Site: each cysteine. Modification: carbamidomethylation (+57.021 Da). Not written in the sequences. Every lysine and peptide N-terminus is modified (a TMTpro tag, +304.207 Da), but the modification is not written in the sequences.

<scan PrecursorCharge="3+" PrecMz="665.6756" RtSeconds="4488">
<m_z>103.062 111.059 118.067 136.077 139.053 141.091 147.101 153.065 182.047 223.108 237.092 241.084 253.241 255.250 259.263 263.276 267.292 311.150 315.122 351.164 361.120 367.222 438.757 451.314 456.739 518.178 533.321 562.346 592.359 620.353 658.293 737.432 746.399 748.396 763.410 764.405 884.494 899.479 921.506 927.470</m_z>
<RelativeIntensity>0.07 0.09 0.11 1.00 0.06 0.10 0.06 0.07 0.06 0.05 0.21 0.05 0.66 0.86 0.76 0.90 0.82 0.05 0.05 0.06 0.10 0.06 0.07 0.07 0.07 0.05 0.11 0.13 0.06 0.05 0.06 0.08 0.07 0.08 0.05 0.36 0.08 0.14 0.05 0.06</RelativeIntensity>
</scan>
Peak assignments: 451.31 is y1, 533.32 is b2, 620.35 is b3, 764.41 is b5, 927.47 is b6, 562.35 is y2-H2O, 746.40 is b5-H2O, 592.36 is a3, 136.08 is immonium Y
Likeliest peptide: DLSSGYSSQDAEK
ID confidence: strong, 90%
Could also be: none
PTMs: only the fixed ones
Elemental formula: C72[13C]14H137N17[15N]4O32
Backbone bonds with an ion: 5 of 12
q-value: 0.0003
Precursor neutral mass: 1994.005 Da
Stretches of unproven order: D1-L2, S4-G5, S7-E12

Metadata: Sample: Cricetulus griseus. The sample: run type: fraction series; strain: CHO-K1 GS; material: cells; extract: tryptic peptides, high pH reversed-phase fraction; fraction: fraction 1. Protease: trypsin. Spectrometer: timsTOF Pro.